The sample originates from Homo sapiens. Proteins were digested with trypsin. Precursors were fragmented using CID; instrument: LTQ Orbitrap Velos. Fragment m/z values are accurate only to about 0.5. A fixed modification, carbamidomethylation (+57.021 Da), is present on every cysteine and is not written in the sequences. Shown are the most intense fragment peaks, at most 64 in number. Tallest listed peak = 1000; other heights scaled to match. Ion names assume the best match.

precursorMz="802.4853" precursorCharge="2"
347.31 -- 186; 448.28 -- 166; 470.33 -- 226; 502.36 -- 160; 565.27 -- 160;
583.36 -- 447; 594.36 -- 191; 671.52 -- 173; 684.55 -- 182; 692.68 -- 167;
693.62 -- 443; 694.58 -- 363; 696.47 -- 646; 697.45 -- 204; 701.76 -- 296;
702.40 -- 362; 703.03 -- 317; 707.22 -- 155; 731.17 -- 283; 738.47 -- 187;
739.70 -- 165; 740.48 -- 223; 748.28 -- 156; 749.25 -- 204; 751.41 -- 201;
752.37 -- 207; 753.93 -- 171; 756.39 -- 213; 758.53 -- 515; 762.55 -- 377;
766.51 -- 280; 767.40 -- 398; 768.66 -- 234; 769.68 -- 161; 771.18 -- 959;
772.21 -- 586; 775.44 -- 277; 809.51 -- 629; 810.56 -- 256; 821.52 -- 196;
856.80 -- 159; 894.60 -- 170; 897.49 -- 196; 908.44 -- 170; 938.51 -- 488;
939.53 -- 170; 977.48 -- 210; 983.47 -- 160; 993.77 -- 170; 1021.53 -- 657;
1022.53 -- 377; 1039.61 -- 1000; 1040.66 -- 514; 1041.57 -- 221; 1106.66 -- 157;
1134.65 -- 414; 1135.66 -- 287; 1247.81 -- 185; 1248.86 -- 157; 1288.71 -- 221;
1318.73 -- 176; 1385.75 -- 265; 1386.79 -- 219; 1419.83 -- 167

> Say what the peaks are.
ion	m/z
y4	470.33
y5	583.36
y6	696.47
y7	809.51
y8	938.51
y9	1039.61
y12^2	702.40
b5	565.27
b8	908.44
b9	1021.53
b10	1134.65
b11	1247.81
b12	1318.73
b13	1419.83
a10	1106.66
y6 iso1	697.45
y7 iso1	810.56
y8 iso1	939.53
b9 iso1	1022.53
y9 iso1	1040.66
b10 iso1	1135.66
b11 iso1	1248.86

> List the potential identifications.
VTPTR[+10.0083]TEIIILATR[+10.0083]
Estimated confidence: very high

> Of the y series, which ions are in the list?
y4, y5, y6, y7, y8, y9 and y12.

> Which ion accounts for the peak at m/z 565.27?
Ion: b5. m/z: 565.27. Corresponds to the first 5 residues (VTPTR), charge 1+.

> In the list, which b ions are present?
b5, b8, b9, b10, b11, b12 and b13.

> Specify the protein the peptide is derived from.
Small ribosomal subunit protein uS3 (RPS3, P23396), residues 41 to 54.